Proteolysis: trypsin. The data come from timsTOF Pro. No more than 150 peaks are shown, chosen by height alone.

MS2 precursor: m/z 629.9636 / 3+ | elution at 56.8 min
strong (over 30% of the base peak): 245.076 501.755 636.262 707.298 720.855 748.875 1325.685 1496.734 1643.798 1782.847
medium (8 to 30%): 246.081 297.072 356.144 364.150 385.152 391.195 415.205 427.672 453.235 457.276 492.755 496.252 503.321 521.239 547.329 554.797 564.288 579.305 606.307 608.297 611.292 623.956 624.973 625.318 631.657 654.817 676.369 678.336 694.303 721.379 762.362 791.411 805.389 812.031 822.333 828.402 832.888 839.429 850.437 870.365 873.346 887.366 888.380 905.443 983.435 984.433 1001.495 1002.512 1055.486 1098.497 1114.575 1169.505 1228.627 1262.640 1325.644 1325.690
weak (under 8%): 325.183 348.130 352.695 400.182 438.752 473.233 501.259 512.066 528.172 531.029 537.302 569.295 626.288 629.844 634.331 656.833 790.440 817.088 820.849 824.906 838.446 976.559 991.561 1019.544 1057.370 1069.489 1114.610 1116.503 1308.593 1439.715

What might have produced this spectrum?
DEFGNPNIYYDGLDKK
Conf.: very strong, 99%

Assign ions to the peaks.
245.08	b2
246.08	b2 13C
364.15	a3
391.20	int. NIY
501.26	y8++
503.32	y4
606.31	y10-NH3++
623.96	precursor-H2O+++
654.82	y11-NH3++
748.88	y13++
838.45	y7
870.37	b8-NH3
1001.50	y8
1114.58	y9
1228.63	y10
1325.69	y11
1439.72	y12
1496.73	y13
1643.80	y14

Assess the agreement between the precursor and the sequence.
m/z calculated: 629.9635. Resulting error: +0.2 ppm.

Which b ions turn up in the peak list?
b2.

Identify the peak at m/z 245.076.
The peak at m/z 245.076 is assigned to b2, which represents the first 2 residues (DE), charge 1+.